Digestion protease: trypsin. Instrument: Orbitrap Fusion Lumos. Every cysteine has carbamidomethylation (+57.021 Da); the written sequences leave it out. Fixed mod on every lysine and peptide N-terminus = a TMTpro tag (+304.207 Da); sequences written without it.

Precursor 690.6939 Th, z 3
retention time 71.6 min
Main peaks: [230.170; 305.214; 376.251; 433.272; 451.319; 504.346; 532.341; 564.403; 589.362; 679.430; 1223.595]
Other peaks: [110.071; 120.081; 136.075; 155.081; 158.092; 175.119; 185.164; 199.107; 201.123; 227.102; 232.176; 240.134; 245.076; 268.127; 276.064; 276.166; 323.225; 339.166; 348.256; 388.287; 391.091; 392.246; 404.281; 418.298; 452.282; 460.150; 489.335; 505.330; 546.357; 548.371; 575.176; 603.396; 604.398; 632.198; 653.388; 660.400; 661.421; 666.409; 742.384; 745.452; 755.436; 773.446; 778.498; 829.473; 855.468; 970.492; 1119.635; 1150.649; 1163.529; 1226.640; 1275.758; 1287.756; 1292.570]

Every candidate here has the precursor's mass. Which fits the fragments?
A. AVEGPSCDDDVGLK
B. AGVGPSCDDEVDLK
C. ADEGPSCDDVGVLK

Final answer: B, AGVGPSCDDEVDLK. b and y ion matches: 3 for A, 11 for B and 3 for C.

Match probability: 99%
Interpreted peaks: y1+ at 451.319, b4+ at 589.362, b3+ at 532.341, y3+ at 679.430, b2+ at 433.272, intact tag at 305.214, y2+ at 564.403, b1+ at 376.251, a3+ at 504.346, b6+ at 773.446, CDD internal at 391.091, y4+ at 778.498, DE internal at 245.076, a1+ at 348.256, PSCDD internal at 575.176, b6-H2O+ at 755.436, CD internal at 276.064, a6+ at 745.452, y3-H2O+ at 661.421, GP internal at 155.081, b9+ at 1163.529, b10+ at 1292.570, PSCD internal at 460.150